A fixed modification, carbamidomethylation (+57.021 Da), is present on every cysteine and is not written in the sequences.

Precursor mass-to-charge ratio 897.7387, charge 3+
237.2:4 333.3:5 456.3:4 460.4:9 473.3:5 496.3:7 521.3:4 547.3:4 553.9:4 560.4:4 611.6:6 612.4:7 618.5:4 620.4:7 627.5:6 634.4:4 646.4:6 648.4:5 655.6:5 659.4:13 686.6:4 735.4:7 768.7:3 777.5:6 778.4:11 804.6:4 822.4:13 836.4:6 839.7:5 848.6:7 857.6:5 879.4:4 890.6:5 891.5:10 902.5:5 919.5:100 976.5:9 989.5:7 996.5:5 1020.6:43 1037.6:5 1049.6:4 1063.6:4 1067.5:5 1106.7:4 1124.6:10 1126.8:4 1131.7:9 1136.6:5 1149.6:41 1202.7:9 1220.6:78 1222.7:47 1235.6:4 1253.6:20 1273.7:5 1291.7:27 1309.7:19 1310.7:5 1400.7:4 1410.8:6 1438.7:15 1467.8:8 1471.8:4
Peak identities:
333.3	y3 +SAR
496.3	y4 +Y
659.4	y5 +Y
822.4	y6 +Y
919.5	y7 +P
460.4	y7++
1020.6	y8 +T
1149.6	y9 +E
1220.6	y10 +A
1291.7	y11 +A
646.4	y11++
1438.7	y12 +F
848.6	y15++ +AGE
521.3	b4
620.4	b5 +V
735.4	b6 +D
996.5	b8 +TC
1067.5	b9 +A
1124.6	b10 +G
1253.6	b11 +E
627.5	b11++
1400.7	b12 +F
1471.8	b13 +A
902.5	y7-NH3
1131.7	y9-H2O
1202.7	y10-H2O
1049.6	b9-H2O
1235.6	b11-H2O
237.2	a2
Top hit: TYKQVDTCAGEFAAETPYYYSAR, near certain, 99%
Modifications: only the fixed ones | Calculated mass: 2690.1959 Da | Intensity explained: 66% | Backbone bonds with an ion: 16 of 22 | Measured neutral mass: 2690.194 Da | Stretches of unproven order: T1-Q4, T7-C8, S21-R23

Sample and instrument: Sample details: run type: fraction series; organism: Candidatus Nanohaloarchaeum antarcticus with Halorubrum lacusprofundi (enrichment co-culture); material: cells (whole cell protein extract); extract: SDS-PAGE gel slice, in-gel trypsin digest; fraction: gel slice 175-315 kDa. Proteins were subjected to digestion with trypsin. Recorded on Orbitrap Fusion Lumos. Fragments were measured at unit resolution, so match them within 0.5 m/z.